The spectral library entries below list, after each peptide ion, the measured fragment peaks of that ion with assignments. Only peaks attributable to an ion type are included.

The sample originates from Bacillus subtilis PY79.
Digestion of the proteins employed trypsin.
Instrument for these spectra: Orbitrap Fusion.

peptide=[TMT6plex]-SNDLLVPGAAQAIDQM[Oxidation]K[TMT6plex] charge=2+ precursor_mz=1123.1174
226.119 57 PGA internal
230.171 461 tag ion
289.208 38 a1
297.156 67 PGAA internal
317.203 110 b1
376.277 193 y1
425.215 65 PGAAQ internal
459.314 128 y2-CH4SO
496.253 97 PGAAQA internal
518.279 50 a3
546.274 571 b3
587.373 307 y3-CH4SO
631.363 394 a4
651.371 58 y3
659.358 803 b4
702.400 177 y4-CH4SO
744.447 328 a5
754.431 24 b5-H2O
766.401 32 y4
772.442 999 b5
815.484 91 y5-CH4SO
843.515 126 a6
871.510 456 b6
886.522 151 y6-CH4SO
1014.580 44 y7-CH4SO
1025.583 24 b8
1085.619 60 y8-CH4SO
1096.620 30 b9
1213.670 43 y10-CH4SO
1310.728 470 y11-CH4SO
1374.735 36 y11
1409.799 39 y12-CH4SO
Certainty: 98%

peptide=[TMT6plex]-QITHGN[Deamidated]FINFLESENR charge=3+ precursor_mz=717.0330
110.071 517 imm(H)
120.081 282 imm(F)
175.119 220 y1
195.088 59 HG internal
228.135 49 IN internal
230.171 422 tag ion
262.119 48 NF internal
272.136 68 y2-NH3
289.163 143 y2
310.115 75 HGN[Deamidated] internal
346.209 82 b4-H2O^2
358.230 259 b1
375.204 88 FIN internal
443.319 66 a2
471.314 351 b2
505.239 197 y4
514.773 247 b7^2
554.352 162 b3-H2O
571.315 58 b8^2
572.363 765 b3
616.271 49 y5-H2O
634.282 190 y5
681.427 206 a4
709.422 370 b4
747.367 227 y6
766.445 281 b5
881.470 999 b6
894.434 249 y7
991.454 89 y8-NH3
1008.477 430 y8
1028.546 51 b7
1121.561 204 y9
1255.668 138 b9
1268.634 208 y10
1440.682 66 y12
Certainty: 99%

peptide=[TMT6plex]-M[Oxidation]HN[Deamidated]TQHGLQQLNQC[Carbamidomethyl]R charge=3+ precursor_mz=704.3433
110.071 456 imm(H)
175.119 140 y1
230.171 999 tag ion
450.269 149 b2-CH4SO
514.268 65 b2
526.746 100 b7^2
560.228 66 y4-NH3
565.297 336 b3-CH4SO
577.255 177 y4
629.296 86 b3
666.346 138 b4-CH4SO
690.341 245 y5
794.405 271 b5-CH4SO
801.375 101 y6-NH3
818.400 309 y6
858.404 102 b5
929.435 169 y7-NH3
946.459 447 y7
988.485 345 b7-CH4SO
1059.544 280 y8
1099.542 116 y9-NH3
1116.567 893 y9
1253.627 282 y10
Certainty: 98%

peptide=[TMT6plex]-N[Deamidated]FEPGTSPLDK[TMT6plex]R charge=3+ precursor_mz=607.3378
175.119 136 y1
230.171 998 tag ion
345.198 719 b1
492.267 118 b2
532.378 963 y2
593.317 106 a3
621.311 410 b3
775.386 96 b5
857.541 133 y5
1199.699 999 y9
1288.631 104 b10
1475.811 251 y11
1820.002 720 prec
Certainty: 99%